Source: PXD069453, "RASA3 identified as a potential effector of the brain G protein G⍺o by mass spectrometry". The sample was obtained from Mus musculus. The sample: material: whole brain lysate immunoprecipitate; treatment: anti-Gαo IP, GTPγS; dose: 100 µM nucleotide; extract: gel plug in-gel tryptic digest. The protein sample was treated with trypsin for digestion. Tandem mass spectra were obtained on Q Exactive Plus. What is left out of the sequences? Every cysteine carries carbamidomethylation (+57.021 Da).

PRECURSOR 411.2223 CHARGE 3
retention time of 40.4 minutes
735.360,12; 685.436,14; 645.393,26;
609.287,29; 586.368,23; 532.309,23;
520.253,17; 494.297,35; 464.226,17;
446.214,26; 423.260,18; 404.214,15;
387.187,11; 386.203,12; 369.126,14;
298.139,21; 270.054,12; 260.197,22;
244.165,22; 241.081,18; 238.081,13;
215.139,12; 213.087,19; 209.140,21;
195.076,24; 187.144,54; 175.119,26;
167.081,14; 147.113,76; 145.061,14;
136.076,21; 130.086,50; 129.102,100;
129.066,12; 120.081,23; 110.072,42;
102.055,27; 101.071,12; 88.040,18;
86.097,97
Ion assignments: y1 at 147.113, y3 at 404.214, y4 at 532.309, y5 at 645.393, y1-18 at 129.102, y1-17 at 130.086, y3-18 at 386.203, y3-17 at 387.187, b2-18 at 241.081, a1 at 102.055, Imm-L/I at 86.097, Imm-Q at 101.071
Putative peptide: EENTLLKQEK
ID confidence: good
PTMs: none | Elemental formula: C52H90N14O20 | Precursor error: -0.4 ppm | Bond coverage: 4 of 9 | Protein: Unconventional myosin-Va (Myo5a, Q99104) | Residues: 1029-1038 | Precursor neutral mass: 1230.645 Da | Stretches of unproven order: E1-L5, Q8-E9